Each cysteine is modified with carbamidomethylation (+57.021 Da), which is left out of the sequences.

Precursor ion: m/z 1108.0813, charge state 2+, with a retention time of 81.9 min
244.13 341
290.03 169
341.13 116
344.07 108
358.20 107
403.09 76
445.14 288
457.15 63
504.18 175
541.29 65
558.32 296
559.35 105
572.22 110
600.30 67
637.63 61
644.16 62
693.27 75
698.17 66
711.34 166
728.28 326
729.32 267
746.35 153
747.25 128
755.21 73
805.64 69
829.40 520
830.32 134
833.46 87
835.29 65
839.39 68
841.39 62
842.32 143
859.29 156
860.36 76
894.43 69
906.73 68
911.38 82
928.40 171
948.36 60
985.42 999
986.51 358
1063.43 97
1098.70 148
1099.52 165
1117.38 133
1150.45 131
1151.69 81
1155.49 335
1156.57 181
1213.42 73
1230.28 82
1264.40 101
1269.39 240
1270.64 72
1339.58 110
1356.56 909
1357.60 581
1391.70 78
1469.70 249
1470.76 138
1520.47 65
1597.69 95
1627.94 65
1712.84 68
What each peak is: 244.13: y2 +PK | 358.20: y3 +N | 445.14: y4 +S | 558.32: y5 +I | 728.28: y7 +GI | 829.40: y8 +T | 928.40: y9 +V | 985.42: y10 +G | 1155.49: y12 +GI | 1356.56: y14 +SN | 1469.70: y15 +I | 1597.69: y16 +Q | 290.03: b3 +SSD | 403.09: b4 +I | 504.18: b5 +T | 746.35: b7 +NQ | 859.29: b8 +I | 1117.38: b11 +SNG | 341.13: y3-NH3 | 711.34: y7-NH3 | 911.38: y9-NH3 | 1339.58: y14-NH3 | 600.30: b6-H2O | 841.39: b8-H2O | 842.32: b8-NH3 | 1213.42: b12-NH3 | 559.35: y5 isotope | 830.32: y8 isotope | 860.36: b8 isotope | 986.51: y10 isotope | 1156.57: y12 isotope | 1357.60: y14 isotope | 1470.76: y15 isotope
Best hit: SSDITNQISNGIGVTGIISNPK
Conf.: 0.99
Mods: none | Chemical formula: C93H159N27O35 | Monoisotopic mass: 2214.1492 Da | Error: -0.5 ppm | Cleavages seen: 16 of 21 | From protein: YbbR-like protein (HMPREF0389_00367, D6GS11) | Observed mass: 2214.148 Da

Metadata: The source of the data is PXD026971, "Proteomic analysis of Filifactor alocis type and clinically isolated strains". The biological material was derived from Filifactor alocis. Sample conditions: material: cells; medium: fastidious anaerobe agar; time: 3 days; extract: tryptic digest (PreOmics iST). The digest was prepared with trypsin. Acquisition details: instrument Orbitrap Fusion, fragmentation HCD. Low-resolution MS/MS; allow 0.5 m/z on fragment masses.